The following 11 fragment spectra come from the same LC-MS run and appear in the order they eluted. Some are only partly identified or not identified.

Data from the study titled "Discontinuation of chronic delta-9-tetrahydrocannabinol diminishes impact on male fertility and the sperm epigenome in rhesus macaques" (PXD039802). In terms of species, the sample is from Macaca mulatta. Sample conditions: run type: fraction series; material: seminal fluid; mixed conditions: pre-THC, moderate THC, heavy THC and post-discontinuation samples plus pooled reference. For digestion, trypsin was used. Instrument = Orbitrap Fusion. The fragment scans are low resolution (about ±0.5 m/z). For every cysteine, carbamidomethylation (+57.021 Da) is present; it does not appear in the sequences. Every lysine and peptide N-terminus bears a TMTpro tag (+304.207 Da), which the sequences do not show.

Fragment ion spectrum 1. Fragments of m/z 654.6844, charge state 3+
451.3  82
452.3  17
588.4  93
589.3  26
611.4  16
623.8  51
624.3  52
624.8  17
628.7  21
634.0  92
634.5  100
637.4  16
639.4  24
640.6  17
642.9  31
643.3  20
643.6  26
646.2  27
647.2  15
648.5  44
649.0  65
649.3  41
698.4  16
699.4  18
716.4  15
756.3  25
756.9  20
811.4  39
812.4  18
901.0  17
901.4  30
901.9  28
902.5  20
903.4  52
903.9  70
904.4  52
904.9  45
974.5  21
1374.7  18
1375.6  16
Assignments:
451.3 → y1
588.4 → y2
716.4 → y3
901.4 → y5
648.5 → b3
811.4 → b4
974.5 → b5
624.3 → b8++
1374.7 → b9
756.3 → b10++
698.4 → y3-H2O
699.4 → y3-NH3
649.0 → precursor-H2O+++
452.3 → y1 isotope
589.3 → y2 isotope
812.4 → b4 isotope
1375.6 → b9 isotope
Likeliest peptide: SQQYYSNAQHK (99%)
Mods: only the fixed ones
Calculated mass: 1961.0252 Da
Matched intensity: 42%
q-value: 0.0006
Precursor neutral mass: 1961.031 Da

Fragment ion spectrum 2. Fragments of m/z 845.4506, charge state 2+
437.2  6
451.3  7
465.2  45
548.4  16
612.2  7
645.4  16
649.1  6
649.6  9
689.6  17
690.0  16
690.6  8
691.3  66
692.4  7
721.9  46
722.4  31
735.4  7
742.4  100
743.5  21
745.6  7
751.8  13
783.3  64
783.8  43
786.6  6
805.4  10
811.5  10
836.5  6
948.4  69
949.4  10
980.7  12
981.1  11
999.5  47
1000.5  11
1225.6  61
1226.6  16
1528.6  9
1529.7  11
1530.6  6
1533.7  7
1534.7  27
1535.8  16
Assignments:
451.3 → y1
548.4 → y2
645.4 → y3
742.4 → y4
999.5 → y6
1225.6 → y8
465.2 → b1
691.3 → b3
948.4 → b5
437.2 → a1
836.5 → precursor-H2O++
692.4 → b3 isotope
743.5 → y4 isotope
949.4 → b5 isotope
1000.5 → y6 isotope
1226.6 → y8 isotope
Likeliest peptide: CPEPCPPPK (99%)
Mods: only the fixed ones
Calculated mass: 1688.8875 Da
Matched intensity: 56%
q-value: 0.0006
Precursor neutral mass: 1688.887 Da

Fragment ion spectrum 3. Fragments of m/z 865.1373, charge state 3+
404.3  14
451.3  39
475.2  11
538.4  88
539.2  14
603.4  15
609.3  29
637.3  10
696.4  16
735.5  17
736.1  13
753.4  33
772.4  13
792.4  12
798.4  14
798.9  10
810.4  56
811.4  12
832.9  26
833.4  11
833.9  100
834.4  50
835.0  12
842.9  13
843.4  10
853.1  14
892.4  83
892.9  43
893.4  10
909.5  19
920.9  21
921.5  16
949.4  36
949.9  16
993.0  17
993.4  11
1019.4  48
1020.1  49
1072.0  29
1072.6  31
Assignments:
451.3 → y1
538.4 → y2
609.3 → y3
696.4 → y4
753.4 → y5
810.4 → y6
909.5 → y7
404.3 → b1
475.2 → b2
772.4 → b5
842.9 → b14++
892.4 → b15++
920.9 → b16++
949.4 → b17++
993.0 → b18++
1072.0 → b20++
735.5 → y5-H2O
792.4 → y6-H2O
833.9 → b14-H2O++
1019.4 → b19-H2O++
539.2 → y2 isotope
811.4 → y6 isotope
Likeliest peptide: VAPAEPQEALDSTAVGGSASK (99%)
Mods: only the fixed ones
Calculated mass: 2592.3892 Da
Matched intensity: 67%
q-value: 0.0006
Precursor neutral mass: 2592.390 Da

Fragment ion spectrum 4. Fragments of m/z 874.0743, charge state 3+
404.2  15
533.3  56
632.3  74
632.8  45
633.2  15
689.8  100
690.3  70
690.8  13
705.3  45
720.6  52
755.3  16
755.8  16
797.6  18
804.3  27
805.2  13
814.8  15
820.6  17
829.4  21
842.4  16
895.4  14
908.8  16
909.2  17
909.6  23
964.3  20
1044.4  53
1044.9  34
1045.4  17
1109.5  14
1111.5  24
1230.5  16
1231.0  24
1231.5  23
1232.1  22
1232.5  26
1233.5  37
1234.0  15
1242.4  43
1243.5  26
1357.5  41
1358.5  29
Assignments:
404.2 → y3
533.3 → y4
705.3 → y6
804.3 → y7
964.3 → y8
1111.5 → y9
1242.4 → y10
1357.5 → y11
632.3 → b8++
689.8 → b9++
755.8 → b10++
909.2 → b12++
1044.4 → b15++
805.2 → y7 isotope
1243.5 → y10 isotope
1358.5 → y11 isotope
Likeliest peptide: QRPEVFSDDMFCVGDETQR (90%)
Mods: only the fixed ones
Calculated mass: 2619.2018 Da
Matched intensity: 51%
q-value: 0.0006
Precursor neutral mass: 2619.201 Da

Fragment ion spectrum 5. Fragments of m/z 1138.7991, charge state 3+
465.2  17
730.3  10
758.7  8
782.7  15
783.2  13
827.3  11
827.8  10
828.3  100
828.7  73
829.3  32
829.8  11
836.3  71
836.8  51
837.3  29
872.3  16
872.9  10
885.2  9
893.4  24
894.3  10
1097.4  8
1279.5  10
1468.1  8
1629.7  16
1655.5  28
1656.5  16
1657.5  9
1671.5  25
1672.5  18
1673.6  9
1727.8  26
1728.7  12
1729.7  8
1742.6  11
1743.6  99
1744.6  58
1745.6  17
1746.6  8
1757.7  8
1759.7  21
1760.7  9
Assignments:
1671.5 → y13
836.3 → y13++
465.2 → b1
730.3 → b4
1629.7 → b11
1743.6 → b12
872.3 → b12++
827.3 → y13-H2O++
893.4 → b5 or y14++
1672.5 → y13 isotope
1744.6 → b12 isotope
Likeliest peptide: CPPAYGQCM[Oxidation]MLNPPNYCEM[Oxidation]DGQCER (35%); alternatively CPPAYGQCMM[Oxidation]LNPPNYCEM[Oxidation]DGQCER (25%)
These differ only in where the modification sits.
Precursor neutral mass: 3413.375 Da

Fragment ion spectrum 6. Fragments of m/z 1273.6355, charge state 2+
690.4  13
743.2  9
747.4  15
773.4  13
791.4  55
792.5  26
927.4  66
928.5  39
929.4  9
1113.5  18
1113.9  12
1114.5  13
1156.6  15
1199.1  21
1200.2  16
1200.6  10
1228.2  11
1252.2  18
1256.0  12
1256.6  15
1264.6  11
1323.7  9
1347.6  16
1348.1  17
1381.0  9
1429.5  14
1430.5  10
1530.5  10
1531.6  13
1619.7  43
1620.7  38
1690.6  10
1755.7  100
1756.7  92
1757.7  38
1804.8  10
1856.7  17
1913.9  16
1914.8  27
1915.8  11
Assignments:
743.2 → y5
927.4 → y7
1156.6 → y9
1429.5 → y12
1530.5 → y13
1755.7 → y15
1856.7 → y16
1913.9 → y17
690.4 → b5
791.4 → b6
1619.7 → b14
1690.6 → b15
773.4 → b6-H2O
1264.6 → precursor-H2O++
792.5 → b6 isotope
928.5 → y7 isotope
1430.5 → y12 isotope
1620.7 → b14 isotope
1756.7 → y15 isotope
Likeliest peptide: GGTLGTPQTGSENDALYEYLR (90%)
Mods: only the fixed ones
Calculated mass: 2545.2621 Da
Matched intensity: 65%
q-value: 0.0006
Precursor neutral mass: 2545.256 Da

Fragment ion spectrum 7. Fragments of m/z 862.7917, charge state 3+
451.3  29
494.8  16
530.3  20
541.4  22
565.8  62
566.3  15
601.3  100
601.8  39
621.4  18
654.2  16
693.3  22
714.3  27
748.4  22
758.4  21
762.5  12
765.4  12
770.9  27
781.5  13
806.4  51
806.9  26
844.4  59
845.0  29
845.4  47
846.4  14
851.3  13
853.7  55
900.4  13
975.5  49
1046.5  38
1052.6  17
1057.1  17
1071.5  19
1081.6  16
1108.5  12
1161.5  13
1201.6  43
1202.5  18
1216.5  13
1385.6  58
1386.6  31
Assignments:
844.4 → y8
975.5 → y9
1046.5 → y10
1385.6 → y13
693.3 → y13++
494.8 → b6++
530.3 → b7++
565.8 → b8++
1201.6 → b9
601.3 → b9++
714.3 → b11++
770.9 → b12++
806.4 → b13++
900.4 → b15++
1057.1 → b18++
758.4 → b4-NH3
1202.5 → b9 isotope
1386.6 → y13 isotope
Likeliest peptide: RDAQNVAAAPELAMGALELEGR (90%)
Mods: only the fixed ones
Calculated mass: 2585.3556 Da
Matched intensity: 59%
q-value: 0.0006
Precursor neutral mass: 2585.353 Da

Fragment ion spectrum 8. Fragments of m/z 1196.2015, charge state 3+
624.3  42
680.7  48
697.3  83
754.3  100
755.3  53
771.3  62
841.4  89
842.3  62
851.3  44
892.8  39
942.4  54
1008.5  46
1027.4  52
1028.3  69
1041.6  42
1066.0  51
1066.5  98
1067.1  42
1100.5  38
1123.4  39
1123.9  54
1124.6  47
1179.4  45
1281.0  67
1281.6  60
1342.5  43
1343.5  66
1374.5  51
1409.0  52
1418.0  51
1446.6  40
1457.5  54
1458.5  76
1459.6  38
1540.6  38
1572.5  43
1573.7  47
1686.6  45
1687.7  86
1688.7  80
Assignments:
697.3 → y6
754.3 → y7
841.4 → y8
1027.4 → y9
1342.5 → y12
1457.5 → y13
1572.5 → y14
1686.6 → y15
1540.6 → b11
1123.4 → b17++
1281.0 → b20++
755.3 → y7 isotope
842.3 → y8 isotope
Likeliest peptide: GFTMIGEHSIYCTVNDDEGEWSGPPPACR (90%)
Mods: only the fixed ones
Calculated mass: 3585.5924 Da
Matched intensity: 34%
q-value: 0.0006
Precursor neutral mass: 3585.583 Da

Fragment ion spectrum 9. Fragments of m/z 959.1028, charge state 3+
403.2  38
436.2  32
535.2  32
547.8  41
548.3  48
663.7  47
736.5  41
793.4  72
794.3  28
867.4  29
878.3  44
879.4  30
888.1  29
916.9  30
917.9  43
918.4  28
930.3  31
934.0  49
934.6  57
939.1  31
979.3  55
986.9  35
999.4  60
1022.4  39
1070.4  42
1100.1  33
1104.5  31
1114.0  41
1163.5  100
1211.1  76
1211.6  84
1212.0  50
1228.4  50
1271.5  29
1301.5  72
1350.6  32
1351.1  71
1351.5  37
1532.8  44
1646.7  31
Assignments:
403.2 → y3
878.3 → y7
979.3 → y8
1271.5 → y10
793.4 → b4
1163.5 → b7
867.4 → b11++
999.4 → b13++
1301.5 → b18++
1351.1 → b19++
794.3 → b4 isotope
879.4 → y7 isotope
Likeliest peptide: LCTNPCIYYDEYTDCSLEVR (90%)
Mods: only the fixed ones
Calculated mass: 2874.2835 Da
Matched intensity: 35%
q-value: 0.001
Precursor neutral mass: 2874.287 Da

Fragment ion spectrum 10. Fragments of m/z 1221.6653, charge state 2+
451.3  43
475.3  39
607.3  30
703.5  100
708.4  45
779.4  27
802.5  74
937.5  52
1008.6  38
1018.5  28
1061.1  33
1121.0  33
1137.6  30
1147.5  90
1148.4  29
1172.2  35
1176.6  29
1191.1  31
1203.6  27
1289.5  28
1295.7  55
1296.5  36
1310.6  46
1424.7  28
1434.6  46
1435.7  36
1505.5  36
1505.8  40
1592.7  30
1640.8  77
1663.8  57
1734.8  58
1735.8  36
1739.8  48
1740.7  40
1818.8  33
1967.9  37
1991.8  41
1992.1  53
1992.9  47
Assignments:
451.3 → y1
607.3 → y3
708.4 → y4
779.4 → y5
937.5 → y7
1008.6 → y8
1137.6 → y9
1295.7 → y11
1424.7 → y12
1640.8 → y14
1739.8 → y15
1967.9 → y17
475.3 → b2
703.5 → b4
802.5 → b5
1018.5 → b7
1147.5 → b8
1434.6 → b11
1505.8 → b12
1592.7 → b13
1663.8 → b14
1734.8 → b15
1176.6 → a9
1148.4 → b8 isotope
1296.5 → y11 isotope
1435.7 → b11 isotope
1735.8 → b15 isotope
1740.7 → y15 isotope
Likeliest peptide: AVLDVSEEGTEASAATGVK (99%)
Mods: only the fixed ones
Calculated mass: 2441.3146 Da
Matched intensity: 74%
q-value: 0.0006
Precursor neutral mass: 2441.316 Da

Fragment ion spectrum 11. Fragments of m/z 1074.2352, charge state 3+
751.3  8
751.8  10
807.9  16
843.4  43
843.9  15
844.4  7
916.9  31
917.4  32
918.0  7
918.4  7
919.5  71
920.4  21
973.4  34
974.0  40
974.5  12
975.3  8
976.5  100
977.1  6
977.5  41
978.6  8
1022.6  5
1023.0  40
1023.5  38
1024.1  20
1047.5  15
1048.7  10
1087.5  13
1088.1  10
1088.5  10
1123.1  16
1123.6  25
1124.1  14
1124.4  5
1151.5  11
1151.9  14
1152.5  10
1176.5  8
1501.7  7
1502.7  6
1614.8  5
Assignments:
919.5 → y5
976.5 → y6
1047.5 → y7
1176.5 → y8
1501.7 → b11
1614.8 → b12
807.9 → b12++
843.4 → b13++
917.4 → b14++
974.0 → b15++
1023.0 → b16++
1087.5 → b17++
1123.1 → b18++
1151.9 → b19++
920.4 → y5 isotope
1048.7 → y7 isotope
1502.7 → b11 isotope
Likeliest peptide: EAQDPEDEIAVLAFLVEAGPQENK (90%)
Mods: only the fixed ones
Calculated mass: 3219.6796 Da
Matched intensity: 57%
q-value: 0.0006
Precursor neutral mass: 3219.684 Da